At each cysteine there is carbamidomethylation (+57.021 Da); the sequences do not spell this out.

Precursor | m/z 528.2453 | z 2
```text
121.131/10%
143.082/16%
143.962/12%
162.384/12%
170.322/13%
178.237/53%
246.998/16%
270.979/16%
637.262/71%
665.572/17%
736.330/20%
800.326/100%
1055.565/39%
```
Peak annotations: 637.262 = y6, 800.326 = y7 +Y, 143.082 = b2 +AA, 736.330 = y7-CH4SO
Peptide matches:
  AAIYGDM[Oxidation]GNK: good
Modified residues: oxidation on M7; Elemental formula: C44H70N12O16S; Monoisotopic mass: 1054.4753 Da; Matched intensity: 52%; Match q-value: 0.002; Residues whose order the peaks leave open: G5-K10

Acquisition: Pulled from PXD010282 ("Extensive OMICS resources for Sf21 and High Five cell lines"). Species listed for the study: Spodoptera frugiperda and Trichoplusia ni. Sample conditions: strain: High Five; material: cells; extract: tryptic peptides, high pH reversed-phase prefractionated; method: MaxQuant Andromeda peak list, HCD FTMS. The peptides result from digestion with trypsin. Fragments with a clear isotope pattern were recalculated as singly charged ions.